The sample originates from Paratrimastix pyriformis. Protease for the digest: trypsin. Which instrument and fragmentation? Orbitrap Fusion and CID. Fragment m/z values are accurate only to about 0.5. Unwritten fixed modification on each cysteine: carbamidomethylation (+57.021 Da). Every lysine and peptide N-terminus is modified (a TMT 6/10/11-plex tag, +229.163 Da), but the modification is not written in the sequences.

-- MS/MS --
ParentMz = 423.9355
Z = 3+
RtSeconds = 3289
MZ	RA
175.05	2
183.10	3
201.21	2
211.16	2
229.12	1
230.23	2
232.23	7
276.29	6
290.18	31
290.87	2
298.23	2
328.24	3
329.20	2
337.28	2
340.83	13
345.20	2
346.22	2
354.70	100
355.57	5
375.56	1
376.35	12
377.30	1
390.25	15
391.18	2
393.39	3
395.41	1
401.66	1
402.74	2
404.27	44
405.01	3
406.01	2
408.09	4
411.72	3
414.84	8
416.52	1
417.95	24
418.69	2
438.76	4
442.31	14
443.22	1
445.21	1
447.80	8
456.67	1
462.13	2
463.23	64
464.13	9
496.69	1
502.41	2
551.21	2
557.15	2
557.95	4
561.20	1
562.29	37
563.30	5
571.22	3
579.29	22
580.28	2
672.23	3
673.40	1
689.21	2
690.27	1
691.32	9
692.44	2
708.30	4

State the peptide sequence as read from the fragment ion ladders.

Converting the precursor at m/z 423.9355 (3+) to neutral mass gives 1268.785 Da.

y series, C-terminal end first, starting from the mass of water plus a proton (19.018):
y1 376.35: +357.33 = K(+229.16)
y2 463.23: +86.88 = S
y3 562.29: +99.06 = V
y4 691.32: +129.03 = E
Delta (MH+ - last y): 578.47 = tentatively W + Y, after taking off the terminal +229.16, order unknown

b-ion series, N-terminus onward, starting at 1.007 (a proton):
b2 442.31: +441.30 = tentatively D + P, or L/I + V, after taking off the terminal +229.16, order unknown
b3 579.29: +136.98 = H
b4 708.30: +129.01 = E
Difference between MH+ less water and the last b ion: 543.48 = tentatively K(+229.16) + W, order unknown

From these steps alone: {441.30}HEVSK.

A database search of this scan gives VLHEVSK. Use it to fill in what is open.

Gap 441.30 -> (tmt)-VL (441.315)
The peptide's calculated mass is 1268.786 Da.

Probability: 0.99
Ions assigned: 290.18 is b3++; 354.70 is b4++; 376.35 is y1; 377.30 is y1 M+1; 404.27 is b5++; 414.84 is y5++; 417.95 is precursor-H2O+++; 442.31 is b2; 443.22 is b2 M+1; 447.80 is b6++; 463.23 is y2; 464.13 is y2 M+1; 562.29 is y3; 563.30 is y3 M+1; 579.29 is b3; 580.28 is b3 M+1; 691.32 is y4; 692.44 is y4 M+1; 708.30 is b4